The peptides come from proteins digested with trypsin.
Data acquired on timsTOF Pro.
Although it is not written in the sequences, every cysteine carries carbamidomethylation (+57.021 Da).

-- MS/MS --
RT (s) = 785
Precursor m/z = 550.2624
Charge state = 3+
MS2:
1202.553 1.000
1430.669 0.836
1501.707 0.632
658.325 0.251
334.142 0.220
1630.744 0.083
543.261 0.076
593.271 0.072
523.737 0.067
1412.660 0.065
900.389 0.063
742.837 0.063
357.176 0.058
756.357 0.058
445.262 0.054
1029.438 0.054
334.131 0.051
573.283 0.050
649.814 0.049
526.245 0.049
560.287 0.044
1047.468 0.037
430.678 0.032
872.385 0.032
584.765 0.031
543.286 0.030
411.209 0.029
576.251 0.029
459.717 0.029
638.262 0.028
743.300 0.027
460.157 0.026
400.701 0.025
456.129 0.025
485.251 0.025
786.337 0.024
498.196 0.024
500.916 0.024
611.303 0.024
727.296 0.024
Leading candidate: FADIGVENNEDNRR [very strong, 99%]
Modified residues: none; Theoretical neutral mass: 1647.7601 Da; Share of listed intensity explained: 82%; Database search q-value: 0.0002
What each peak is: 334.142 b(3), 357.176 internal ADIG, 445.262 y(3), 523.737 y(8) 2+, 543.261 y(4)-NH3, 560.287 y(4), 593.271 y(10)-NH3 2+, 649.814 y(11)-NH3 2+, 658.325 y(11) 2+, 742.837 y(13)-NH3 2+, 900.389 y(7)-NH3, 1029.438 y(8)-NH3, 1202.553 y(10), 1412.660 y(12)-H2O, 1430.669 y(12), 1501.707 y(13)